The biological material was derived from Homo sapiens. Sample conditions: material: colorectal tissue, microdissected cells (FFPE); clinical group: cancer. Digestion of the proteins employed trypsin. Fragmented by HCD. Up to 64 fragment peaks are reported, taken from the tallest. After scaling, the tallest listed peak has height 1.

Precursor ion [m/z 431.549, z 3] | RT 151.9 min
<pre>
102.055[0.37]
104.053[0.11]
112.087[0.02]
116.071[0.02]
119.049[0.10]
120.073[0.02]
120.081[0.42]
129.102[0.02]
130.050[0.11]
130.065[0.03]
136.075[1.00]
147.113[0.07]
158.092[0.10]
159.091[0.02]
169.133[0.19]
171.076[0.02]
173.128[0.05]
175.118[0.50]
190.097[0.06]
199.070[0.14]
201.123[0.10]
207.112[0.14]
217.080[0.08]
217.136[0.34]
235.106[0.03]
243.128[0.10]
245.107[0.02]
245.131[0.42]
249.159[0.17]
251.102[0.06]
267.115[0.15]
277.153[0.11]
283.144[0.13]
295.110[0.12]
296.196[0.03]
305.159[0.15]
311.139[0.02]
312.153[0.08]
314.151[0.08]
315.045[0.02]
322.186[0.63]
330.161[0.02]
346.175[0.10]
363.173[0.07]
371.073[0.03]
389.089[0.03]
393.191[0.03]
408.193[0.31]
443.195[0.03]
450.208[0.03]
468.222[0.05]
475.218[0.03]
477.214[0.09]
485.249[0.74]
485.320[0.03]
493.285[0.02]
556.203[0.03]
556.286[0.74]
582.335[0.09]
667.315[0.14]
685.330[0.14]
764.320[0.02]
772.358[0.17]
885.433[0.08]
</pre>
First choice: IMYLSEAYFR [99%]
Elemental formula: C61H89N13O16S | Calculated monoisotopic mass: 1291.6271 Da | Matched intensity: 82% | Bond coverage: 8 of 9 | Protein match: Sulfide:quinone oxidoreductase, mitochondrial (SQOR, Q9Y6N5) | Protein positions: 208-217 | Species: Homo sapiens | Measured neutral mass: 1291.625 Da | Order not shown by the fragments: I1-M2
Fragment matches: 102.055 [imm E] | 104.053 [imm M] | 112.087 [imm R-NH3] | 120.081 [imm F] | 136.075 [imm Y] | 158.092 [y1-NH3] | 173.128 [internal LS-CO] | 175.118 [y1] | 199.070 [internal SE-H2O] | 201.123 [internal LS] | 207.112 [internal AY-CO] | 217.080 [internal SE] | 217.136 [a2] | 235.106 [internal AY] | 243.128 [y3 2+] | 245.131 [b2] | 249.159 [internal YL-CO] | 267.115 [internal MY-CO] | 277.153 [internal YL] | 283.144 [internal YF-CO] | 295.110 [internal MY] | 305.159 [y2-NH3] | 311.139 [internal YF] | 322.186 [y2] | 408.193 [b3] | 468.222 [y3-NH3] | 485.249 [y3] | 556.286 [y4] | 667.315 [y5-H2O] | 685.330 [y5] | 772.358 [y6]